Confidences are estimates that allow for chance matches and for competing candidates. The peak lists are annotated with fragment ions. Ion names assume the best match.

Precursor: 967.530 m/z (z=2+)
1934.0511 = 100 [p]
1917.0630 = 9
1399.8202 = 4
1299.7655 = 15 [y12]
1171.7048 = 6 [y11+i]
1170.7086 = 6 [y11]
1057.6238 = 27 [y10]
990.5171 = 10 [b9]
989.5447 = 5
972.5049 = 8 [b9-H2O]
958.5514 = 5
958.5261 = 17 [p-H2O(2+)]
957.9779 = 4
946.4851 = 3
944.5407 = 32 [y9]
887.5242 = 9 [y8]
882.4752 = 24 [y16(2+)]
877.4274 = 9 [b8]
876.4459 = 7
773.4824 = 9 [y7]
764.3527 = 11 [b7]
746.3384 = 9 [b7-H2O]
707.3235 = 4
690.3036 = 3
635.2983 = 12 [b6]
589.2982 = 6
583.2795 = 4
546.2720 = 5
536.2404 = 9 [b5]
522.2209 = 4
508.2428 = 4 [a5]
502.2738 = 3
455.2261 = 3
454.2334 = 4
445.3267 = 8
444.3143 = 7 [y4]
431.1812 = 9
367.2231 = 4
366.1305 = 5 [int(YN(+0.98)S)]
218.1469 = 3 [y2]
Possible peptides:
#1 GLYN(+0.98)SVELLGNTEVILAK (good)
PTMs: deamidation on N4; Elemental formula: C87H144N20O29; Calculated mass: 1933.0408 Da; Bond coverage: 10 of 17; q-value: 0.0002

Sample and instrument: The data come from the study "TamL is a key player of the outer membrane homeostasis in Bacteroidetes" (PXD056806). Species sampled: Flavobacterium johnsoniae. The sample: medium: CYE medium. Digestion of the proteins employed trypsin. Instrument for these spectra: timsTOF Pro.